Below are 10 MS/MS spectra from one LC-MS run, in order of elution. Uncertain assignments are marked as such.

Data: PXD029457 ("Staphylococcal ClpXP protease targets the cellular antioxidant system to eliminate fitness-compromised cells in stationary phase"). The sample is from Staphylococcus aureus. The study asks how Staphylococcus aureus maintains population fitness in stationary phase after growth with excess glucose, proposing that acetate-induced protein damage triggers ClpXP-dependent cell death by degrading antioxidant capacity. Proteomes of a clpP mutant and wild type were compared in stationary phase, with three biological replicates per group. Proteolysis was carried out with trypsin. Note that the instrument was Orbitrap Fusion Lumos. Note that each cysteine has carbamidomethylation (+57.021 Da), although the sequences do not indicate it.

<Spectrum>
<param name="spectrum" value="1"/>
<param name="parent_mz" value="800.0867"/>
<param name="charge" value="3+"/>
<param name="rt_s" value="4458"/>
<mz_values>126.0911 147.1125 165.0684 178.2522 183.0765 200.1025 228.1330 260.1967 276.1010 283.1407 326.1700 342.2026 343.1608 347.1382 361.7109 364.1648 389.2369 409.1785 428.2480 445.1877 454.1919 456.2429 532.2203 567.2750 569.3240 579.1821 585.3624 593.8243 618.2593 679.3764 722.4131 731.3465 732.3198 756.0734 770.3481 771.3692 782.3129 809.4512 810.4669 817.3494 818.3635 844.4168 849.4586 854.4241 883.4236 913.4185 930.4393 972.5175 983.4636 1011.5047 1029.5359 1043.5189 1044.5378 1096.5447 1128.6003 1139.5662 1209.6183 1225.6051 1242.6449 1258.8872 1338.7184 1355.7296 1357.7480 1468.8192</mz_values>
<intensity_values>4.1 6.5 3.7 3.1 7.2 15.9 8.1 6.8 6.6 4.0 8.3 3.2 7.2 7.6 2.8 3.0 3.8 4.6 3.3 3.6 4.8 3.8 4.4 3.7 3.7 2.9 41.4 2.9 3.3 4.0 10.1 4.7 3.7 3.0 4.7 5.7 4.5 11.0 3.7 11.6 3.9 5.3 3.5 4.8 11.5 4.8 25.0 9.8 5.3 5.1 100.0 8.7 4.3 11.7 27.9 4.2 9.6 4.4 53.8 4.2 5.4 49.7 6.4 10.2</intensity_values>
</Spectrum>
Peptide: AQM[+15.9949]QGK[+42.0106]DLILNVGYSHPVEIK (probable, 85%)
Molecular formula: C106H172N28O33S
Precursor error: +0.8 ppm
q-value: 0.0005
From protein: Large ribosomal subunit protein uL6 (rplF, Q99S36)
Peak identities: 126.0911 = K(ac)-NH3 immonium, 147.1125 = y1, 183.0765 = b2-NH3, 200.1025 = b2, 228.1330 = internal GK[+42.0106], 260.1967 = y2, 276.1010 = internal QM[+15.9949], 283.1407 = b3-CH4SO, 326.1700 = internal PVE, 342.2026 = internal DLI, 343.1608 = internal GK[+42.0106]D, 347.1382 = b3, 361.7109 = y6++, 389.2369 = y3, 409.1785 = b7++, 456.2429 = internal GK[+42.0106]DL, 532.2203 = b5, 585.3624 = y5, 722.4131 = y6, 809.4512 = y7, 817.3494 = b7, 930.4393 = b8, 972.5175 = y8, 1029.5359 = y9, 1043.5189 = b9, 1128.6003 = y10, 1139.5662 = b10-NH3, 1242.6449 = y11, 1355.7296 = y12, 1468.8192 = y13

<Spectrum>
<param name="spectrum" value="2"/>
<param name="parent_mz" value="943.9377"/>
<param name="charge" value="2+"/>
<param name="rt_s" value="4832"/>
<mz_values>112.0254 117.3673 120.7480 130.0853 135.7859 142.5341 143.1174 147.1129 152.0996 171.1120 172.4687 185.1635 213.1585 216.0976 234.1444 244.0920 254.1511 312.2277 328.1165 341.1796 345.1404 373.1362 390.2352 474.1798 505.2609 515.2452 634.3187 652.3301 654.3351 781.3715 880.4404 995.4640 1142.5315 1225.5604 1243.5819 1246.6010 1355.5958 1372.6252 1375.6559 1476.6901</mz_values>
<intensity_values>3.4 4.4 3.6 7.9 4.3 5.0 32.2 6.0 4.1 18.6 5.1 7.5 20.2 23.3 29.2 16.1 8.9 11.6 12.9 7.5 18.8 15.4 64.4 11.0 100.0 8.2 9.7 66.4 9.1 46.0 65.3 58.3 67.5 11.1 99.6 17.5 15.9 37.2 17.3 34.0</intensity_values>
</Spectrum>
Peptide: GITNEETFDVEFN[+0.9840]GVSK (confident, 99%)
Molecular formula: C82H123N19O32
Precursor error: +1.4 ppm
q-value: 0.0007
From protein: UPF0312 protein SAV2687 (SAV2687, Q99QV4)
Peak identities: 130.0853 = y1-NH3, 143.1174 = a2, 147.1129 = y1, 171.1120 = b2, 216.0976 = internal TN, 234.1444 = y2, 244.0920 = internal NE, 254.1511 = b3-H2O, 345.1404 = internal TNE, 373.1362 = internal NEE, 390.2352 = y4, 474.1798 = internal TNEE, 505.2609 = y5, 515.2452 = b5, 634.3187 = y6-H2O, 652.3301 = y6, 781.3715 = y7, 880.4404 = y8, 995.4640 = y9, 1142.5315 = y10, 1243.5819 = y11, 1355.5958 = y12-NH3, 1372.6252 = y12

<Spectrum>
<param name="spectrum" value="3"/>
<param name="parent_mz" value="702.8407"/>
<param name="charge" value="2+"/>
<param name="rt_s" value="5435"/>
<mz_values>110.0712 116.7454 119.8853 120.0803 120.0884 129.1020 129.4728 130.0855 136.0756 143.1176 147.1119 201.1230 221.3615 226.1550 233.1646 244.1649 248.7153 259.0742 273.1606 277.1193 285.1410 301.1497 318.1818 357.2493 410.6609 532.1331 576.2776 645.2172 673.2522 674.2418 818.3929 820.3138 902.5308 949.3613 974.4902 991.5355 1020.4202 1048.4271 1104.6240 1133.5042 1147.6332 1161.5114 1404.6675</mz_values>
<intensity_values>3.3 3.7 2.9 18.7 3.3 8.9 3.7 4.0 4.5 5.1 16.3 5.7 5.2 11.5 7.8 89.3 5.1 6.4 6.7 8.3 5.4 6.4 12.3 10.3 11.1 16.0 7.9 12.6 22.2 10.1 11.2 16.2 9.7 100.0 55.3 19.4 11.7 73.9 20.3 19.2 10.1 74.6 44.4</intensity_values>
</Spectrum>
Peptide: M[+15.9949]E[-18.0106]EDGLFEVLPK (likely, 65%) / M[+15.9949]EED[-18.0106]GLFEVLPK (unlikely, 15%) / M[+15.9949]EE[-18.0106]DGLFEVLPK (unlikely, 10%)
From protein: Small ribosomal subunit protein uS2 (rpsB, P66543)
Peak identities, assuming the first: 120.0803 = F immonium, 129.1020 = y1-H2O, 130.0855 = y1-NH3, 147.1119 = y1, 226.1550 = y2-H2O, 244.1649 = y2, 259.0742 = b2, 277.1193 = internal FE, 318.1818 = internal GLF, 357.2493 = y3, 673.2522 = b6, 820.3138 = b7, 902.5308 = y8, 949.3613 = b8, 1048.4271 = b9, 1161.5114 = b10, 1404.6675 = precursor

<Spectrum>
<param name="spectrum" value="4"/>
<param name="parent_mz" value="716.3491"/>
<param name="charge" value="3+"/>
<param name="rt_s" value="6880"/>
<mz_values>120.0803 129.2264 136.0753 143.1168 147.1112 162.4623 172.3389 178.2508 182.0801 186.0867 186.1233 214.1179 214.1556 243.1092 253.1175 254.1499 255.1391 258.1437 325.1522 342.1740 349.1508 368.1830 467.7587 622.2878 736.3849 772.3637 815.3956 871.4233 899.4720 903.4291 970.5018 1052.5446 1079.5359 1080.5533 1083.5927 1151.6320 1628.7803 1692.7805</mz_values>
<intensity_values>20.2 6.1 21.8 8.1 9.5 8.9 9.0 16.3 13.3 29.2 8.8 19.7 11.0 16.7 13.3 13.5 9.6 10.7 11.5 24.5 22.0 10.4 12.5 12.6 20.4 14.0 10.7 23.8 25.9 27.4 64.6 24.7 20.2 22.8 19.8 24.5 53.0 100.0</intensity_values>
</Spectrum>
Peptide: VNQIGTLTETFDAIEM[+15.9949]AQK plus a sodium ion in place of a proton (+21.982 Da), site not determined (possible, 40%)
Peak identities: 120.0803 = F immonium, 147.1112 = y1, 186.1233 = a2, 214.1179 = b2, 258.1437 = y2-NH3, 325.1522 = b3-NH3, 342.1740 = b3, 368.1830 = y6++, 622.2878 = y5, 903.4291 = y16++, 1079.5359 = b10, 1628.7803 = y15-CH4SO, 1692.7805 = y15

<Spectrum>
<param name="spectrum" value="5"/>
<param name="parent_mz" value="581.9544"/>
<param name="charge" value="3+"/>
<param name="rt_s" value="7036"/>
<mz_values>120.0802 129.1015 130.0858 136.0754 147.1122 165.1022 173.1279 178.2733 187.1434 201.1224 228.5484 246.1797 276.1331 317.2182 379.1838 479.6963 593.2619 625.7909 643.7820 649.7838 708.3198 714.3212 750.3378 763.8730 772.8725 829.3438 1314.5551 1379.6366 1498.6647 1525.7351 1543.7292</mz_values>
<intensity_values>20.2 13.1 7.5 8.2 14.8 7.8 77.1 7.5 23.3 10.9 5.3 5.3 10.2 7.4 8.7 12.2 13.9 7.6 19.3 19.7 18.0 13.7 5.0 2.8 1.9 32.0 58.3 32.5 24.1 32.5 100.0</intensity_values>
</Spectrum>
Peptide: SIFQISDEINELAVK + a calcium ion in place of two protons (+37.947 Da) (site open) (possible, 40%)
Peak identities: 120.0802 = F immonium, 129.1015 = y1-H2O, 130.0858 = y1-NH3, 147.1122 = y1, 173.1279 = a2, 201.1224 = b2, 246.1797 = y2, 276.1331 = internal FQ, 317.2182 = y3, 625.7909 = y11-H2O++, 829.3438 = b7, 1314.5551 = b11, 1379.6366 = y12-NH3, 1498.6647 = b13, 1525.7351 = y13-H2O, 1543.7292 = y13

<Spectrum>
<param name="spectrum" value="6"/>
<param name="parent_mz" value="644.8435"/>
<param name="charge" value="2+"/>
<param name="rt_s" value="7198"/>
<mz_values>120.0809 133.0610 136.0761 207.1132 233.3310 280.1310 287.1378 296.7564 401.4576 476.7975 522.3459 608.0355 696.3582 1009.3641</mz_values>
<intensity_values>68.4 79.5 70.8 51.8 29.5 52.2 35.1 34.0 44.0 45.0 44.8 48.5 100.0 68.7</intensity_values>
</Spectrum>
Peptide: VPEELQIISFN (likely, 80%)
Peak identities: 120.0809 = F immonium, 133.0610 = y1, 280.1310 = y2, 696.3582 = b6

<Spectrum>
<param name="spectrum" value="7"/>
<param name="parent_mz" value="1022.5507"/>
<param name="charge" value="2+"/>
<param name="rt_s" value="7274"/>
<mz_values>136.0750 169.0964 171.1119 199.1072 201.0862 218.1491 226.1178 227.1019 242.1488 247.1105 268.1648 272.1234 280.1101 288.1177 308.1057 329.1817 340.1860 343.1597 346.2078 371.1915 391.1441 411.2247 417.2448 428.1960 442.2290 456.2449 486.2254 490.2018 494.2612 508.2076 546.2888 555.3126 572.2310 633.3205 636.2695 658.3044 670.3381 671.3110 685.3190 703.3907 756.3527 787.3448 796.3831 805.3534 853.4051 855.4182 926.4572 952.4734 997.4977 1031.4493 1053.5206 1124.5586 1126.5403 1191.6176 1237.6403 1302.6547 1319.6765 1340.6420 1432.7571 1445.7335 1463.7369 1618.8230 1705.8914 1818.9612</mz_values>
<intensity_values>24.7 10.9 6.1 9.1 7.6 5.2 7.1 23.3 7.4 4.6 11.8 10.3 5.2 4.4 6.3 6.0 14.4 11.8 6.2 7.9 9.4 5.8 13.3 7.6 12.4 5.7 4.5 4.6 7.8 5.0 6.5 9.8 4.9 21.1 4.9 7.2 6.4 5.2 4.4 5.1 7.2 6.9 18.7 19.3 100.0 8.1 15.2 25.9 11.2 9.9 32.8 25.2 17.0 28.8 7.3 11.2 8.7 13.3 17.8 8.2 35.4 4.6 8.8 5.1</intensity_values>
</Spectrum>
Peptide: PQLSSVIQPLYDIGAVGMR (probable, 90%)
Molecular formula: C91H150N24O27S
Precursor error: +2.2 ppm
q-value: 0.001
From protein: Catabolite control protein A (ccpA, P67655)
Peak identities: 136.0750 = Y immonium, 226.1178 = b2, 703.3907 = y7, 1191.6176 = y11, 1302.6547 = y12-NH3, 1319.6765 = y12, 1432.7571 = y13, 1705.8914 = y16, 1818.9612 = y17

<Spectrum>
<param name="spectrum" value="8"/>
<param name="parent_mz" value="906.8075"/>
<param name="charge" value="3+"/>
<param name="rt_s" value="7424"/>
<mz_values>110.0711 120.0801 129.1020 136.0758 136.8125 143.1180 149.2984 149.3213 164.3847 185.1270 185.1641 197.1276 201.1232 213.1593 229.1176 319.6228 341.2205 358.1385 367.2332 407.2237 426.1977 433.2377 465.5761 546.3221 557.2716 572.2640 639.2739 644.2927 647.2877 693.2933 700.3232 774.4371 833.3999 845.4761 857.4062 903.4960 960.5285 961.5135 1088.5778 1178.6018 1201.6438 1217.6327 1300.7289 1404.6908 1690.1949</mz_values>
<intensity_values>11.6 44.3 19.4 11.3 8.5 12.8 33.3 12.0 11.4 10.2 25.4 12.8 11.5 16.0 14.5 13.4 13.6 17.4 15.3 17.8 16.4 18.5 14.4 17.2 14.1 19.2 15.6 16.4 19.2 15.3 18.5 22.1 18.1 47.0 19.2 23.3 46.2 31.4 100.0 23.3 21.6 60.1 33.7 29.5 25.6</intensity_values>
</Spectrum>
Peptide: QDNIVNKDDVFIVGDSLADLLSAQK via the M+1 peak (probable, 90%)
Molecular formula: C118H193N31O42
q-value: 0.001
Peak identities: 120.0801 = F immonium, 129.1020 = y1-H2O, 358.1385 = b3, 433.2377 = y4, 546.3221 = y5, 774.4371 = y7, 845.4761 = y8, 1217.6327 = y12

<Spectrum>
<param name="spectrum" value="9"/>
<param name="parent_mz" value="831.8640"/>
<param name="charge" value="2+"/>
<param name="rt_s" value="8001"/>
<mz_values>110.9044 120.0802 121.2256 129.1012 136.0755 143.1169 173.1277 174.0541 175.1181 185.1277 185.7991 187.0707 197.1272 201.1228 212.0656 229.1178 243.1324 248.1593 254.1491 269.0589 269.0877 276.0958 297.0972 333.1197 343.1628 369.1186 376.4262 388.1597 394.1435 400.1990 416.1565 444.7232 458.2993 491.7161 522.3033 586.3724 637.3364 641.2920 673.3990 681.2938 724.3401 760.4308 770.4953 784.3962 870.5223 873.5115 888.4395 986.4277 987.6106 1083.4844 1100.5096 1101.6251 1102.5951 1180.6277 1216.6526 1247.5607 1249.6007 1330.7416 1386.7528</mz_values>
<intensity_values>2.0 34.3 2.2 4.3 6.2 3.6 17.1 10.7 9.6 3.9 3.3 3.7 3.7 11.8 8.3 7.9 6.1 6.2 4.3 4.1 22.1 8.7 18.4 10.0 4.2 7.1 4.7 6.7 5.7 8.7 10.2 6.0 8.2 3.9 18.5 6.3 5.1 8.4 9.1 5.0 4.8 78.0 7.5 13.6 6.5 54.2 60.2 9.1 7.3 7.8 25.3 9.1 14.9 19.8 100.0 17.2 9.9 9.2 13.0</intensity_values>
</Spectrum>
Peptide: N[-17.0265]NGFFNSDFDSIFR (unlikely, 35%) / NN[-17.0265]GFFNSDFDSIFR (unlikely, 35%)
Peak identities, assuming the first: 120.0802 = F immonium, 175.1181 = y1, 212.0656 = b2, 269.0877 = b3, 388.1597 = a4, 416.1565 = b4, 522.3033 = y4, 637.3364 = y5, 784.3962 = y6, 1083.4844 = y9-NH3, 1100.5096 = y9, 1247.5607 = y10

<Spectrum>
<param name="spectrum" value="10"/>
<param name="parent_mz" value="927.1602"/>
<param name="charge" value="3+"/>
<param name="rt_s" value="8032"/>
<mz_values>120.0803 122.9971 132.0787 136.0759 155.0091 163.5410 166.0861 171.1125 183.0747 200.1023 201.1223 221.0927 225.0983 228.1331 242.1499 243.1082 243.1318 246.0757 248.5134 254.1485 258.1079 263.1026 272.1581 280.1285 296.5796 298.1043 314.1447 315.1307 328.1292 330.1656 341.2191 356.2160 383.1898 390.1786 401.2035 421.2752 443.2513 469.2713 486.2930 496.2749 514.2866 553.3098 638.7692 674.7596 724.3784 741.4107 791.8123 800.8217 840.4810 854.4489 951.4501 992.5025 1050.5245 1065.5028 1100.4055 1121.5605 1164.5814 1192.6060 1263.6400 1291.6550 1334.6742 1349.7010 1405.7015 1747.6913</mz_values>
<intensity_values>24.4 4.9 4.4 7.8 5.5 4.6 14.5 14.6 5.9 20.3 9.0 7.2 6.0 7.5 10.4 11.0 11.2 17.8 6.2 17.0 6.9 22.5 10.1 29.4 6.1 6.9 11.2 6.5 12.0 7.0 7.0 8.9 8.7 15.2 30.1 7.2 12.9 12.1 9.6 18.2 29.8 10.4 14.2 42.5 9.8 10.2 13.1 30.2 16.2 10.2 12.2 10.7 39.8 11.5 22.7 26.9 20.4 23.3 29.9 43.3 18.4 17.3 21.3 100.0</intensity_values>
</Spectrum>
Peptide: ASLELLNVESAQELGHVVAAVGLAQNF (probable, 90%)
Molecular formula: C123H199N33O40
Precursor error: +1.3 ppm
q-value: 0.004
Termini: one end was not made by the enzyme
Peak identities: 120.0803 = F immonium, 166.0861 = y1, 228.1331 = internal AVG, 242.1499 = internal VAA, 254.1485 = b3-H2O, 263.1026 = y2-NH3, 272.1581 = b3, 280.1285 = y2, 314.1447 = internal AQN, 330.1656 = internal SLE, 341.2191 = internal LLN, 356.2160 = internal LEL, 383.1898 = b4-H2O, 390.1786 = y3-H2O, 401.2035 = b4, 443.2513 = internal SLEL, 486.2930 = a5, 496.2749 = b5-H2O, 514.2866 = b5, 741.4107 = b7, 840.4810 = b8